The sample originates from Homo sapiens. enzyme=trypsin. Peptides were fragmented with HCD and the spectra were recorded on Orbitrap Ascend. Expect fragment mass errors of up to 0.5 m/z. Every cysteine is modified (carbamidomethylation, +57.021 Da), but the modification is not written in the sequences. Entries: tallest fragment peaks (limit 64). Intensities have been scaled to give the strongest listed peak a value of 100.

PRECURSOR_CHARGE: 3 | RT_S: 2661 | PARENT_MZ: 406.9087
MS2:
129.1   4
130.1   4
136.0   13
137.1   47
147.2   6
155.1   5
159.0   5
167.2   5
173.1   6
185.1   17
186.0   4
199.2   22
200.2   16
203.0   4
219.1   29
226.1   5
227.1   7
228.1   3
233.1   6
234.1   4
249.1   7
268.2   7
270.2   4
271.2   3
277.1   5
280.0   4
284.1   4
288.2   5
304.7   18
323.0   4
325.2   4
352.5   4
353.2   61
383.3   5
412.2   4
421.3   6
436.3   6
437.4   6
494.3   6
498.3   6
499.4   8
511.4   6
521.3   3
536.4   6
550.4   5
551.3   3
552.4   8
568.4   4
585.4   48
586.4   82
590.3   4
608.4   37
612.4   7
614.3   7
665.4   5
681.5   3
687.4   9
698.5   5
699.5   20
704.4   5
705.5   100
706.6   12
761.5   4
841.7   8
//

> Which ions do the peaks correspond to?
y1 185.1
y3 383.3
y4 511.4
y5 608.4
y5^2 304.7
y6 705.5
y6^2 353.2
y7 841.7
y7^2 421.3
y9^2 536.4
y1-18 167.2
y4-17 494.3
a2 219.1
y6 isotope 706.6

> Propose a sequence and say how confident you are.
FVMK(+8)PPQVVR(+10) - 99%